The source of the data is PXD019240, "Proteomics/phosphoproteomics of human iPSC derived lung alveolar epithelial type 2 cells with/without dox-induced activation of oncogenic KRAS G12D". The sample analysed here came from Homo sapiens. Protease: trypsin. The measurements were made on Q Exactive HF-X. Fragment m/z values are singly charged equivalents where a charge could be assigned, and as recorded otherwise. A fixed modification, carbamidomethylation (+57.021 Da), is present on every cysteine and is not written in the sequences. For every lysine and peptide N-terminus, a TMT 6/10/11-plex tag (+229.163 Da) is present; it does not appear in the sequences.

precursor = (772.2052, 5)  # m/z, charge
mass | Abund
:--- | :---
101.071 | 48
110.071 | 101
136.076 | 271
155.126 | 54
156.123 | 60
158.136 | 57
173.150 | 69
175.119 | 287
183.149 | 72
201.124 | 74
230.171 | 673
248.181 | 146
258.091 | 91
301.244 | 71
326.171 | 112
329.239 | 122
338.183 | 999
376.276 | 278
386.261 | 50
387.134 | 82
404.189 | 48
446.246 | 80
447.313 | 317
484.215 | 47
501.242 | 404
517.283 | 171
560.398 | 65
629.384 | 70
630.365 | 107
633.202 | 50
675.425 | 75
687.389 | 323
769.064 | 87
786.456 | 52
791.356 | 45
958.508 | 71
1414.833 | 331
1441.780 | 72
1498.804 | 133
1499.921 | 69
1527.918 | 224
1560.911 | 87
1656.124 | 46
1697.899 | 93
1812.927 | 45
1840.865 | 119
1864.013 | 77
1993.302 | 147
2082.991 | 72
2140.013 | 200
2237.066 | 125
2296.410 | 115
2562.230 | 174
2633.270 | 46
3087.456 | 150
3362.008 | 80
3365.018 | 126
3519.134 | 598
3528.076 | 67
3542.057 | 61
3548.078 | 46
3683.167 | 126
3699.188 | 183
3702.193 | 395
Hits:
* SEALGVGDVKLPCEMDAQGPKQMNIPGGDR, probability 99%
Modifications: only the fixed ones
Calculated mass: 3855.9890 Da
Error: +0.2 ppm
Bonds covered: 15 of 29
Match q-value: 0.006
Stretches of unproven order: S1-E2, G7-D8, V9-K10, P12-M15, A17-Q18, P20-I25, G27-D29
Explained peaks: 101.071 [imm(Q)] | 175.119 [y1] | 230.171 [whole tag] | 387.134 [int. PCE] | 404.189 [y4] | 446.246 [b2] | 484.215 [y5-17] | 501.242 [y5] | 517.283 [b3] | 629.384 [int. GDVK] | 630.365 [b4] | 633.202 [int. PCEMD] | 687.389 [b5] | 786.456 [b6] | 958.508 [b8] | 1414.833 [b10] | 1441.780 [y11] | 1498.804 [y12] | 1499.921 [a11] | 1527.918 [b11] | 1697.899 [y14] | 1812.927 [y15]